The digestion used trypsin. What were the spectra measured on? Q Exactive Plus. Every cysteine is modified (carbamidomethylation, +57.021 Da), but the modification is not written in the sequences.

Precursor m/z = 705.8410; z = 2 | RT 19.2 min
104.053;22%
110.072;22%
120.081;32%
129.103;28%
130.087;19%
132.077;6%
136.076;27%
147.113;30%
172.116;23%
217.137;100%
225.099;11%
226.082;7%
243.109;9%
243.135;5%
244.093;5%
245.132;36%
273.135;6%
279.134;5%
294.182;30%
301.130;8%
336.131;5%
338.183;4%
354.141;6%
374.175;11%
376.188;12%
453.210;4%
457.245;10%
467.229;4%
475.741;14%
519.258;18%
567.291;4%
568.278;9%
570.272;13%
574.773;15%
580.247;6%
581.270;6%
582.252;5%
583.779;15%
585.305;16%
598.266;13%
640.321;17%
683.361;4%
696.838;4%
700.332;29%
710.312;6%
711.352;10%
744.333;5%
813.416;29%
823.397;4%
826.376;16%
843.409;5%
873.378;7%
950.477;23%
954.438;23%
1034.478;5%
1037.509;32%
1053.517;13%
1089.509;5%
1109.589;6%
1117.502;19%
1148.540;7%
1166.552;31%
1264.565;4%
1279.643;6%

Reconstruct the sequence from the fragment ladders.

The precursor m/z of 705.8410 at charge 2+ translates to a neutral mass of 1409.667 Da.

The y series is read from the C-terminus and starts from water plus a proton (19.018):
y1 147.113: +128.095 = K
y2 294.182: +147.069 = F
y3 457.245: +163.063 = Y
y4 585.305: +128.060 = Q
y5 700.332: +115.027 = D
y6 813.416: +113.084 = L/I
y7 950.477: +137.061 = H
y8 1037.509: +87.032 = S
y9 1166.552: +129.043 = E
y10 1279.643: +113.091 = L/I
Spacing between the final y ion and MH+: 131.03 = M

b series, N-terminal residue first, counted from a proton (1.007):
b2 245.132: +244.125 = a gap (could be F + P, or L/I + M, in either order)
b3 374.175: +129.043 = E
b5 598.266: +224.091 = a gap (could be H + S, in either order)
b6 711.352: +113.086 = L/I
b7 826.376: +115.024 = D
b8 954.438: +128.062 = Q
b9 1117.502: +163.064 = Y
b10 1264.565: +147.063 = F
The gap from the last b ion to the whole peptide (MH+, less water) is 128.10, which corresponds to K

matched_peptide = MLESHIDQYFK; calculated_mass = 1409.665 Da. The steps do not tell L from I, so the letters chosen there are not shown by the ladders.

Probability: 0.99
Annotation: [(147.113, "y1"), (294.182, "y2"), (457.245, "y3"), (585.305, "y4"), (700.332, "y5"), (813.416, "y6"), (950.477, "y7"), (475.741, "y7^2"), (1037.509, "y8"), (519.258, "y8^2"), (1166.552, "y9"), (583.779, "y9^2"), (1279.643, "y10"), (640.321, "y10^2"), (245.132, "b2"), (374.175, "b3"), (598.266, "b5"), (711.352, "b6"), (826.376, "b7"), (954.438, "b8"), (1117.502, "b9"), (1264.565, "b10"), (129.103, "y1-H2O"), (130.087, "y1-NH3"), (567.291, "y4-H2O"), (568.278, "y4-NH3"), (467.229, "y7-NH3^2"), (1148.540, "y9-H2O"), (574.773, "y9-H2O^2"), (217.137, "a2"), (570.272, "a5"), (683.361, "a6"), (1089.509, "a9"), (696.838, "prec-H2O^2"), (225.099, "int SH"), (243.135, "int LE"), (244.093, "int DQ"), (336.131, "int ESH-H2O"), (338.183, "int SHI"), (354.141, "int ESH"), (453.210, "int SHID"), (104.053, "imm(M)"), (110.072, "imm(H)"), (120.081, "imm(F)"), (136.076, "imm(Y)")]